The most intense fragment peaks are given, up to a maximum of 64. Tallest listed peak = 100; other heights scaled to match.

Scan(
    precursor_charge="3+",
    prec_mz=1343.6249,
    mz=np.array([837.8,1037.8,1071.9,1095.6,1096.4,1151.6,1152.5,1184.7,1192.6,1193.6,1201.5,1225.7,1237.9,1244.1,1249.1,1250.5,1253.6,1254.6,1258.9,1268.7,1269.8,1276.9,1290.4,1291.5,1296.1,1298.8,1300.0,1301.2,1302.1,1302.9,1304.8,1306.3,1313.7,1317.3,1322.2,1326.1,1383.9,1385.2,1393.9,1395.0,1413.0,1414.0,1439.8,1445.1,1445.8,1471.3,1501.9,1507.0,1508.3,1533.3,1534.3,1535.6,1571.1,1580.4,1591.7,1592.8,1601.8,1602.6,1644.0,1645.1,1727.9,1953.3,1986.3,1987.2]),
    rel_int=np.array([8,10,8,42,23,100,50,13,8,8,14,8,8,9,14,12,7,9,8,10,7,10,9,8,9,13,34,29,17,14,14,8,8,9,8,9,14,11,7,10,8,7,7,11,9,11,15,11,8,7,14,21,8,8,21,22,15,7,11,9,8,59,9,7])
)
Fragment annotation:
837.8: y7
1037.8: y9
1300.0: y11
1413.0: y12
1571.1: y14
1193.6: y22++
1250.5: y23++
1501.9: y27++
1601.8: y29++
1268.7: b12
1383.9: b13
1644.0: b15
1986.3: b18
1258.9: b24++
1395.0: y12-H2O
1184.7: y10 or y22-H2O++
1269.8: b12 M+1
1414.0: y12 M+1
1645.1: b15 M+1
1987.2: b18 M+1
Best hit: SLGQNPTEAELQDM(+15.99)INEVDADGN(+0.98)GTIDFAEFLSLMAR
Confidence: likely, 70%
Other contenders: SLGQNPTEAELQDM(+15.99)IN(+0.98)EVDADGNGTIDFAEFLSLMAR (unlikely, 5%)
Measured neutral mass: 4027.853 Da

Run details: The sample originates from Selaginella moellendorffii. Native extract in Tris/NaCl/NP40 buffer; SEC or triple-column ion exchange (PolyWax, PolyWax, PolyCAT) HPLC fractionation; SP3 or ultrafiltration buffer exchange, reduction/alkylation, trypsin digest, C18 desalting; 75 min data-dependent LC-MS/MS on Orbitrap Fusion/Lumos. Sample details: run type: fraction series; material: green tissue; extract: native protein extract, size exclusion chromatography; fraction: SEC fraction 26. The digest was prepared with trypsin. Spectra were acquired on Orbitrap Fusion Lumos. MS2 resolution: low (0.5 m/z tolerance).